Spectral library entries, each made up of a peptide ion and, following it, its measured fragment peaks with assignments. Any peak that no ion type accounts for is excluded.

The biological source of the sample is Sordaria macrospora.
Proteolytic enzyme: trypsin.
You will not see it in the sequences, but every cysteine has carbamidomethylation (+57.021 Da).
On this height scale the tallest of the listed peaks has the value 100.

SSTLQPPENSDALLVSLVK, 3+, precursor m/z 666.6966
741.415[100] y14 2+
258.109[41] b3-H2O
658.448[39] y6
640.258[27] int PPENSD
545.369[26] y5
446.298[23] y4
771.531[21] y7
187.071[19] int DA
371.192[19] b4-H2O
842.570[18] y8
246.181[15] y2
389.205[15] b4
692.884[14] y13 2+
1044.612[14] y10
147.112[13] y1
957.591[13] y9
300.155[12] int DAL
242.150[12] int LQ
276.120[11] b3
215.139[11] y4-NH3 2+
325.189[11] int TLQ-H2O
517.261[10] b5
1158.658[10] y11
343.198[10] int TLQ
438.198[9] int PPEN
324.155[9] int PPE
499.252[8] b5-H2O
732.904[8] y14-NH3 2+
282.181[8] int LVS-H2O
361.208[8] a4
300.191[7] int LVS
359.264[5] y3
1227.534[5] b12
1384.781[5] y13
Confidence: confident

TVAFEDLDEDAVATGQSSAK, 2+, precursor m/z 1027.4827
749.380[100] y8
678.342[53] y7
272.160[49] b3
201.123[45] b2
577.293[44] y6
1278.585[42] y13
173.128[41] a2
1034.510[38] y11
1163.554[36] y12
848.448[35] y9
919.486[33] y10
392.214[23] y4
219.113[21] int AF
463.181[19] int AFED
1506.705[17] y15
392.145[16] int FED
191.118[15] int AF-CO
1853.836[13] y18
1391.671[12] y14
663.301[9] b6
305.181[9] y3
419.228[9] b4
645.284[8] b6-H2O
1618.723[8] y16-NH3
548.268[8] b5
520.273[8] y5
277.117[8] int FE
391.233[8] a4
1635.748[7] y16
1489.673[7] y15-NH3
348.155[7] int AFE
731.370[6] y8-H2O
530.260[6] b5-H2O
245.077[5] int ED
473.189[5] int EDLD
218.150[5] y2
401.214[5] b4-H2O
249.123[4] int FE-CO
254.150[3] b3-H2O
891.405[3] b8
Confidence: confident

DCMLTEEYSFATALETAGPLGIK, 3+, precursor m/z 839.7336
584.375[100] y6
885.502[96] y9
756.460[88] y8
998.588[76] y10
276.064[75] b2
407.105[58] b3
655.414[49] y7
1170.668[36] y12
527.354[30] y5
1069.628[22] y11
867.489[20] y9-H2O
317.218[20] y3
1111.405[19] b9-H2O
520.187[18] b4
1241.692[17] y13
879.317[14] b7
360.140[12] int TEE
260.197[10] y2
732.265[9] b6-H2O
248.069[8] a2
621.233[7] b5
243.134[7] int LE
990.494[6] y19-H2O 2+
603.220[6] b5-H2O
325.186[5] int GPLG
215.139[5] int LT
185.128[5] int AL
231.097[5] int TE
1042.385[4] b8
Confidence: confident

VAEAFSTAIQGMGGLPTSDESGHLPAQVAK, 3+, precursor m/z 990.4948
1536.764[100] y15
613.367[47] y6
1951.924[20] y20
2193.064[13] y22
1763.890[12] y18
726.451[11] y7
272.124[9] int AEA
371.193[9] b4
300.156[8] b3
759.362[7] b8-H2O
1518.728[7] y15-H2O
1007.563[6] y10
1031.994[6] y21-NH3 2+
419.191[5] int AEAF
2079.998[4] y21
1136.588[4] y11
1338.649[4] y13
297.154[3] int PAQ
317.217[3] y3
777.381[3] b8
920.525[3] y9
1320.607[3] b14
518.256[2] b5
242.149[2] int IQ
490.263[2] a5
401.166[2] int PTSD
706.338[2] b7
688.328[2] b7-H2O
Confidence: confident

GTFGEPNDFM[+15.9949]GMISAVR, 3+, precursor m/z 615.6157
432.257[100] y4
545.340[95] y5
733.403[60] y7
327.130[49] int PND
880.444[41] y8
474.198[31] b5-H2O
175.119[28] y1
816.443[27] y8-CH4SO
345.224[18] y3
159.076[15] b2
131.081[13] a2
288.134[13] b3-H2O
334.139[12] int FGE
676.380[9] y6
492.209[7] b5
Confidence: probable

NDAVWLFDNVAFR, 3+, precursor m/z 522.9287
120.081[100] imm(F)
393.224[69] y3
721.362[57] y6
301.113[50] b3
868.432[44] y7
606.336[41] y5
230.077[32] b2
400.182[29] b4
175.119[21] y1
492.292[18] y4
704.337[16] y6-NH3
586.261[16] b5
322.186[15] y2
851.406[13] y7-NH3
272.175[12] int WL-CO
263.103[11] int FD
589.304[11] y5-NH3
699.348[9] b6
981.511[9] y8
305.159[7] y2-NH3
300.170[7] int WL
376.194[7] y3-NH3
202.082[7] a2
569.234[6] b5-NH3
158.092[6] y1-NH3
682.317[6] b6-NH3
383.157[5] b4-NH3
284.087[4] b3-NH3
357.189[3] int AVW
562.266[3] int WLFD
377.145[3] int FDN
212.066[3] b2-H2O
329.143[2] int DNV
470.273[2] int AVWL
235.109[2] int FD-CO
850.413[2] y7-H2O
186.123[2] int NV-CO
214.118[2] int NV
213.050[2] b2-NH3
Confidence: confident